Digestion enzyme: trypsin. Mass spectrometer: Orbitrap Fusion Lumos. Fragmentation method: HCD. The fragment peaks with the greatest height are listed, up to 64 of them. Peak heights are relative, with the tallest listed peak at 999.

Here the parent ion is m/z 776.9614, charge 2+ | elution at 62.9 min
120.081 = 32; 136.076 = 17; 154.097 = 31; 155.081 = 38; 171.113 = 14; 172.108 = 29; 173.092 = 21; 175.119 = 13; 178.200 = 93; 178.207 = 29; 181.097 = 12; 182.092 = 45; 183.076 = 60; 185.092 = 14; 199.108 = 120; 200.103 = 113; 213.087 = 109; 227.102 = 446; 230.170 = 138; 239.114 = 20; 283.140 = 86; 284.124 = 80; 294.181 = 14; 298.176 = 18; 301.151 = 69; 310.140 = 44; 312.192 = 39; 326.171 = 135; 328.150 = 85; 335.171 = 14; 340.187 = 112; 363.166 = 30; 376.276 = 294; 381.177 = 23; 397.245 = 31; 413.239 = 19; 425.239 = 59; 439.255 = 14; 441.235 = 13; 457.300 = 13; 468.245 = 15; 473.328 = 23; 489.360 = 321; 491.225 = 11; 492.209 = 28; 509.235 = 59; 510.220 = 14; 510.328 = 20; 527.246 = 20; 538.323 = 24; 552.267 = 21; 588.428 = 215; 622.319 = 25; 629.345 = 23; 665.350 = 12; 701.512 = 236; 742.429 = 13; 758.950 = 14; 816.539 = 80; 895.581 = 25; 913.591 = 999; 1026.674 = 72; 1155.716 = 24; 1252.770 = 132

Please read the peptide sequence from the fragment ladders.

For the precursor at m/z 776.9614 in charge state 2+, the neutral mass is 1551.908 Da.

The y series is read from the C-terminus and starts from water plus a proton (19.018):
y1 376.276: +357.258 = K(+229.16)
y2 489.360: +113.084 = L/I
y3 588.428: +99.068 = V
y4 701.512: +113.084 = L/I
y5 816.539: +115.027 = D
y6 913.591: +97.052 = P
y7 1026.674: +113.083 = L/I
y8 1155.716: +129.042 = E
y9 1252.770: +97.054 = P
MH+ minus the last y ion: 300.15 = an open gap

In the b series, reading runs from the N-terminus and begins at a proton (1.007):
b2 200.103: +199.096 = perhaps A + Q (order unknown)
b3 301.151: +101.048 = T
b5 527.246: +226.095 = perhaps E + P (order unknown)

So far the sequence reads (199.096 Da)TPELPDLVLK[TMT6plex], with masses in place of the unread parts. Read L as L or I.

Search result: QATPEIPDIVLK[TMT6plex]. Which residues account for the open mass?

QA accounts for the 199.096 gap (calc. 199.096).
Total: 1551.907 Da calculated, 1551.908 Da from the precursor.

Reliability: very strong
Peak identities: 376.276 y1; 489.360 y2; 588.428 y3; 701.512 y4; 816.539 y5; 913.591 y6; 457.300 y6++; 1026.674 y7; 1155.716 y8; 1252.770 y9; 200.103 b2; 301.151 b3; 527.246 b5; 895.581 y6-H2O; 182.092 b2-H2O; 183.076 b2-NH3; 283.140 b3-H2O; 284.124 b3-NH3; 381.177 b4-NH3; 509.235 b5-H2O; 510.220 b5-NH3; 622.319 b6-H2O; 172.108 a2; 155.081 AT-H2O internal; 171.113 TP-CO internal; 173.092 AT internal; 181.097 TP-H2O internal; 185.092 PD-CO internal; 199.108 TP internal; 213.087 PD internal; 227.102 PE internal; 310.140 TPE-H2O internal; 326.171 IPD internal; 328.150 TPE internal; 340.187 PEI internal; 425.239 PDIV internal; 439.255 IPDI internal; 441.235 TPEI internal; 538.323 PDIVL internal; 552.267 PEIPD internal; 665.350 PEIPDI internal; 230.170 whole tag